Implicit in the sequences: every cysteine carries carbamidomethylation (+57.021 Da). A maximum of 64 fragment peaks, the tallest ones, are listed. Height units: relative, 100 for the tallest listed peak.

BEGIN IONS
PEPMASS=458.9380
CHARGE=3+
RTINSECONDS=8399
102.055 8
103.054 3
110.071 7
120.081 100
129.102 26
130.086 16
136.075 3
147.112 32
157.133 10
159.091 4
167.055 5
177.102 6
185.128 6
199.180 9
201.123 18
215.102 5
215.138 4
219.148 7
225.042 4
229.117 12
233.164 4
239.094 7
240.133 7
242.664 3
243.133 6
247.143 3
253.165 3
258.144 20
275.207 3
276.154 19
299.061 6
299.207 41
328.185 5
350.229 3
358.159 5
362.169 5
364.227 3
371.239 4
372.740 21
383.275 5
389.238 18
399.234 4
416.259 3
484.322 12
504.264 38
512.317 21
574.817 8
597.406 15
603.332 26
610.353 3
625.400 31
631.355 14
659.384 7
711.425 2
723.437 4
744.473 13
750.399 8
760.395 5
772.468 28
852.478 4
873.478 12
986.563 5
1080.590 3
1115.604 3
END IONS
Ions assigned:
m/z 147.11: y1 +K
m/z 276.15: y2 +E
m/z 389.24: y3 +L
m/z 504.26: y4 +D
m/z 603.33: y5 +V
m/z 750.40: y6 +F
m/z 574.82: y9++ +REL
m/z 631.36: y10++ +L
m/z 383.28: b3 +LLR
m/z 512.32: b4 +E
m/z 625.40: b5 +L
m/z 772.47: b6 +F
m/z 986.56: b8 +VD
m/z 129.10: y1-H2O
m/z 130.09: y1-NH3
m/z 258.14: y2-H2O
m/z 199.18: a2
m/z 484.32: a4
m/z 597.41: a5
m/z 744.47: a6
m/z 201.12: int. DL-CO
m/z 215.10: int. VD
m/z 215.14: int. EL-CO
m/z 219.15: int. FV-CO
m/z 229.12: int. DL
m/z 243.13: int. EL
m/z 247.14: int. FV
m/z 328.19: int. VDL
m/z 358.16: int. DLE
m/z 362.17: int. FVD
m/z 399.23: int. LRE
m/z 102.06: immonium E
m/z 120.08: immonium F
Candidate: LLRELFVDLEK
Match confidence: confident, 99%
Close rivals: -
Formula: C64H107N15O18
Calculated monoisotopic mass: 1373.7919 Da
Bonds covered: 10 of 10
Protein: Envoplakin-like (LOC115575925, A0A671U1W8)
Organism: Sparus aurata

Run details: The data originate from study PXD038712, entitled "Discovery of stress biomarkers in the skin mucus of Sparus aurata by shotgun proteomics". Origin (species): Sparus aurata. The sample: material: skin mucus; treatment: hypoxia. Proteins were proteolysed with trypsin. Instrument for these spectra: Q Exactive.